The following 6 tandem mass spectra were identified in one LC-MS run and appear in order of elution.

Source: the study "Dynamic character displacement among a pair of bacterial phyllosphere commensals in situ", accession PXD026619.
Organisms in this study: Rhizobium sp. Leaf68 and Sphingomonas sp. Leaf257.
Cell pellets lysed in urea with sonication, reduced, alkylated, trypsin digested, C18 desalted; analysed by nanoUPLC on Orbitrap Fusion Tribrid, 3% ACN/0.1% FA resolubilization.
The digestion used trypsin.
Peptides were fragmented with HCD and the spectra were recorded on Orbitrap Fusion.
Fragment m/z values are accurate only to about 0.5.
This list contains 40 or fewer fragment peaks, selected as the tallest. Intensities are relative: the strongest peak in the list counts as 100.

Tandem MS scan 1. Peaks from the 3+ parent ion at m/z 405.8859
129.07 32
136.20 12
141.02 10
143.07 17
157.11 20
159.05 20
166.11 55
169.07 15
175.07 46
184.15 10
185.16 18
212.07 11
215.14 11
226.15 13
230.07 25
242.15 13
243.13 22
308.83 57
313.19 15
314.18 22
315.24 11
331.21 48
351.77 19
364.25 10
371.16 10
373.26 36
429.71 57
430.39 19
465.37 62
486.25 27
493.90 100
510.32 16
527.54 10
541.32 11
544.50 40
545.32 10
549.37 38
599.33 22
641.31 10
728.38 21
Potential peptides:
1) GATGAIEIGDRR, high
Modified residues: none | Calculated mass: 1214.6367 Da | Cleavages seen: 8 of 11 | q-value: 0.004 | From protein: UDP-N-acetylmuramoyl-L-alanyl-D-glutamate--2,6-diaminopimelate ligase (murE, A0A147IQA4) | Order not fixed by the main ion series: G1-A2, I8-D10
Fragment assignments: {"129.07": "b2", "157.11": "y1-H2O", "166.11": "y2^2+", "175.07": "y1", "212.07": "b3-H2O", "230.07": "b3", "308.83": "y5^2+", "313.19": "y2-H2O", "314.18": "y2-NH3", "331.21": "y2", "373.26": "y6^2+", "429.71": "y7^2+", "465.37": "y8^2+", "486.25": "y4-NH3", "493.90": "y9^2+", "544.50": "y10^2+", "599.33": "y5-NH3"}

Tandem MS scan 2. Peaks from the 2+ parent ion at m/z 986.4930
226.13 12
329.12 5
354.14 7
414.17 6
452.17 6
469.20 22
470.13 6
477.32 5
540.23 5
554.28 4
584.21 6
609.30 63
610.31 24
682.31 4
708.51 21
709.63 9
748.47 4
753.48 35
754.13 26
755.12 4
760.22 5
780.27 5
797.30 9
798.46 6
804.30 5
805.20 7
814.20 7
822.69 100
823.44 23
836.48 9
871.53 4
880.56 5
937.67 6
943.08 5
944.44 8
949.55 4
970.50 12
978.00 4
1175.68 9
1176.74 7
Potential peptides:
1) VNDPQQDPELKVPYSSR, high
Modified residues: none | Calculated mass: 1970.9698 Da | Cleavages seen: 8 of 16 | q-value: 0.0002 | From protein: Xanthine dehydrogenase family protein molybdopterin-binding subunit (N4G62_02770, A0ABU5LM02) | Order not fixed by the main ion series: V1-D3, P4-Q5, P8-E9, P13-R17
Fragment assignments: {"329.12": "b3", "554.28": "b5", "609.30": "y5", "610.31": "y5 13C", "682.31": "b6", "708.51": "y6", "709.63": "y6 13C", "780.27": "b7-NH3", "797.30": "b7", "822.69": "y14^2+", "836.48": "y7", "949.55": "y8", "1175.68": "y10", "1176.74": "y10 13C"}

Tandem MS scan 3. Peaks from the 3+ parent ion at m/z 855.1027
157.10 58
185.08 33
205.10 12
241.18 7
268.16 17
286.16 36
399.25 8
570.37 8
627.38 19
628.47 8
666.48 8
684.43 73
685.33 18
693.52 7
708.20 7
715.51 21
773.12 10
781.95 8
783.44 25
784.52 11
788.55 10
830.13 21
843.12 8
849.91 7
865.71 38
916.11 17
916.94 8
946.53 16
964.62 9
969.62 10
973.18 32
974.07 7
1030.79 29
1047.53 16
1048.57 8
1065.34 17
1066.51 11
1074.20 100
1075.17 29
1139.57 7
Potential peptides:
1) ALTMSDNTANDRLLTYVGGPQAVR, high
Modified residues: none | Calculated mass: 2562.2860 Da | Cleavages seen: 16 of 23 | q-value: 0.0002 | From protein: beta-lactamase (N4G62_17105, A0ABU5LUZ7) | Order not fixed by the main ion series: A1-L2, R12-L14, P20-R24
Fragment assignments: {"157.10": "a2 or y1-H2O", "185.08": "b2", "268.16": "b3-H2O", "286.16": "b3", "399.25": "b4-H2O", "570.37": "y5", "627.38": "y6", "628.47": "y6 13C", "666.48": "y7-H2O", "684.43": "y7", "685.33": "y7 13C", "693.52": "b13-H2O^2+", "715.51": "y13^2+", "773.12": "y14^2+", "783.44": "y8", "784.52": "y8 13C", "830.13": "y15^2+", "865.71": "y16^2+", "916.11": "y17^2+", "946.53": "y9", "973.18": "y18^2+", "1030.79": "y19^2+", "1047.53": "y10", "1048.57": "y10 13C", "1074.20": "y20^2+", "1139.57": "y21^2+"}

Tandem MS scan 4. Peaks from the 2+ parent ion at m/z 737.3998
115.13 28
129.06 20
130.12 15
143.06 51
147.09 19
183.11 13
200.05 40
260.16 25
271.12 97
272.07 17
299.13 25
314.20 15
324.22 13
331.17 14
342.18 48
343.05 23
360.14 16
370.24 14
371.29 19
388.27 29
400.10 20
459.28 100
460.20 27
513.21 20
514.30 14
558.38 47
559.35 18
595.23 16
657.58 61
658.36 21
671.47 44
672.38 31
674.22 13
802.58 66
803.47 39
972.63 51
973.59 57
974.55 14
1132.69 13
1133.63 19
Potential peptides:
1) AAQAC(+57.02)GLMLVAQIK, high
Modified residues: carbamidomethylation on C5 | Calculated mass: 1472.7843 Da | Cleavages seen: 11 of 13 | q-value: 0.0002 | Order not fixed by the main ion series: G6-L7
Fragment assignments: {"115.13": "a2", "129.06": "y1-H2O", "143.06": "b2", "147.09": "y1", "260.16": "y2", "271.12": "b3", "314.20": "a4", "324.22": "b4-H2O", "342.18": "b4", "370.24": "y3-H2O", "371.29": "y3-NH3", "388.27": "y3", "459.28": "y4", "460.20": "y4 13C", "558.38": "y5", "671.47": "y6", "802.58": "y7", "803.47": "y7 13C", "972.63": "y9", "1132.69": "y10"}

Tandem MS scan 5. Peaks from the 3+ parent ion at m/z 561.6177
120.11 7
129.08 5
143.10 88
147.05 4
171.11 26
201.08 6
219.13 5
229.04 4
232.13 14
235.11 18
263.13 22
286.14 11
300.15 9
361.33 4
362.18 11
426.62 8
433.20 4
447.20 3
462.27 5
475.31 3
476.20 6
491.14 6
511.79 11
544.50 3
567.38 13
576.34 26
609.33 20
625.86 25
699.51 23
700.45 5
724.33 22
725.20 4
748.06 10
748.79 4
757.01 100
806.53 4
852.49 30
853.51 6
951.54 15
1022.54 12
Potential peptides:
1) AVDFVEAVKDFTEGR, high
Modified residues: none | Calculated mass: 1681.8312 Da | Cleavages seen: 13 of 14 | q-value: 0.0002 | From protein: NAD(P)H-quinone oxidoreductase (N4G62_17725, A0ABU5LVY0) | Order not fixed by the main ion series: G14-R15
Fragment assignments: {"120.11": "imm. F", "143.10": "a2", "171.11": "b2", "232.13": "y2", "286.14": "b3", "361.33": "y3", "426.62": "y7^2+", "433.20": "b4", "462.27": "y4", "476.20": "y8^2+", "511.79": "y9^2+", "567.38": "y10-H2O^2+", "576.34": "y10^2+", "609.33": "y5", "625.86": "y11^2+", "699.51": "y12^2+", "724.33": "y6", "725.20": "y6 13C", "748.06": "y13-H2O^2+", "757.01": "y13^2+", "806.53": "y14^2+", "852.49": "y7", "853.51": "y7 13C", "951.54": "y8", "1022.54": "y9"}

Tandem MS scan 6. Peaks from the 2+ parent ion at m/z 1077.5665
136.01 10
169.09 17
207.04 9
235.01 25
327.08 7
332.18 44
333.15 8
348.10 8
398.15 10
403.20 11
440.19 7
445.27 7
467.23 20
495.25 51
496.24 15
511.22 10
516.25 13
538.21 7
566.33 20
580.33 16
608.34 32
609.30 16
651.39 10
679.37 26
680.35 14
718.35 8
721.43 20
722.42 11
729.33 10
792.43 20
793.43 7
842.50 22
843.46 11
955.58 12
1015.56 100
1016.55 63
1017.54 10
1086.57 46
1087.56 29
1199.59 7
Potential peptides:
1) YALPAYYIIAPAEASSNLAR, high
Modified residues: none | Calculated mass: 2153.1157 Da | Cleavages seen: 10 of 19 | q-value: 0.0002 | From protein: Glutamyl-tRNA(Gln) amidotransferase subunit A (gatA, A0ABU5LRS6) | Order not fixed by the main ion series: Y1-A2, P11-E13, A14-R20
Fragment assignments: {"207.04": "a2", "235.01": "b2", "348.10": "b3", "445.27": "b4", "516.25": "b5", "651.39": "a6", "679.37": "b6", "680.35": "b6 13C", "718.35": "y7", "842.50": "b7", "843.46": "b7 13C", "955.58": "b8", "1015.56": "y10", "1016.55": "y10 13C", "1086.57": "y11", "1087.56": "y11 13C", "1199.59": "y12"}